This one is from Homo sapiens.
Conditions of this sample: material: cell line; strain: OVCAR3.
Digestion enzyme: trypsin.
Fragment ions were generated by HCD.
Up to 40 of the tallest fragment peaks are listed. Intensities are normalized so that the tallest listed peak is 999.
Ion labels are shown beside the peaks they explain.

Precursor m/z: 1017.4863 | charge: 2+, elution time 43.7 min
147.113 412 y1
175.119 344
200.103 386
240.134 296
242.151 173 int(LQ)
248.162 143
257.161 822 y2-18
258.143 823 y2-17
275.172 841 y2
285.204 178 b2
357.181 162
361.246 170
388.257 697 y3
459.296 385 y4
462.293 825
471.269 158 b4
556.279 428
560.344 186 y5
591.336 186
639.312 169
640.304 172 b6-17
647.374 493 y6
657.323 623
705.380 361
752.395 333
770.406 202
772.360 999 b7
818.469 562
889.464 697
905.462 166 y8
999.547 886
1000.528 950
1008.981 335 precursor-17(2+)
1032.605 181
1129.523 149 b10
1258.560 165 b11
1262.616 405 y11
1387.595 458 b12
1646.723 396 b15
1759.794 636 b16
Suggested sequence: KRGEGEDEVEEESTALQK (prob. 0.99)
Modifications: none; Molecular formula: C82H136N24O36; Theoretical neutral mass: 2032.9549 Da; Share of listed intensity explained: 53%; Cleavages seen: 11 of 17; Source protein: Remodeling and spacing factor 1 (RSF1, Q96T23); Position in protein: 799-816; Protein's organism: Homo sapiens; Precursor neutral mass: 2032.958 Da; Order not shown by the fragments: K1-R2, G3-E4, G5-D7, E8-E10